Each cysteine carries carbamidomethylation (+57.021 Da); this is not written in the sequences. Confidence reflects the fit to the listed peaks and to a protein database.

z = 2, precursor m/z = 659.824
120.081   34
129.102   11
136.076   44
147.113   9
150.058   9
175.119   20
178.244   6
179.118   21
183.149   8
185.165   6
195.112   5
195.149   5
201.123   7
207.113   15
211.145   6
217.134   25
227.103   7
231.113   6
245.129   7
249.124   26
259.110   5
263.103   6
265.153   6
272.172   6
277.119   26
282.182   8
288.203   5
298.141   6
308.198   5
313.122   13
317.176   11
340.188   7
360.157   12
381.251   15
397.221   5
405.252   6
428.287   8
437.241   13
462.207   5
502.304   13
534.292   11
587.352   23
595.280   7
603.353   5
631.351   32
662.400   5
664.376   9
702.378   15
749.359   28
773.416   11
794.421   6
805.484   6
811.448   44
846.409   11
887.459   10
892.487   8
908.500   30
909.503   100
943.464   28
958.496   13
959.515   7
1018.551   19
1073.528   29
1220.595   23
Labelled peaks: 120.081 is F immonium; 136.076 is Y immonium; 150.058 is y1; 249.124 is a2; 259.110 is b2-H2O; 277.119 is b2; 308.198 is int PPI; 313.122 is y2; 340.188 is int PIE; 405.252 is int PPPI; 437.241 is int PPIE; 502.304 is int PPPPI; 534.292 is int PPPIE; 631.351 is int PPPPIE; 749.359 is y6; 846.409 is y7; 943.464 is y8
Candidates: {"EFVPPPPIEYM": "almost certain"}
Mods: none | Molecular formula: C64H91N11O17S | Monoisotopic mass: 1317.6315 Da | Bonds covered: 6 of 10 | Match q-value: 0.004 | From protein: Cytosol aminopeptidase domain-containing protein (g.27273, A0A1B6GLC1) | Protein positions: 380-390 | Order not fixed by the main ion series: E1-F2, P6-E9

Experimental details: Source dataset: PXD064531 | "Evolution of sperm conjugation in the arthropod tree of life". The sample: organism: Cuerna striata; material: spermatostyles (pooled from several males); extract: SDS-PAGE gel slice, in-gel tryptic digest; fraction: gel slice 4. Protein cleavage by trypsin. Spectra from Orbitrap Fusion Lumos.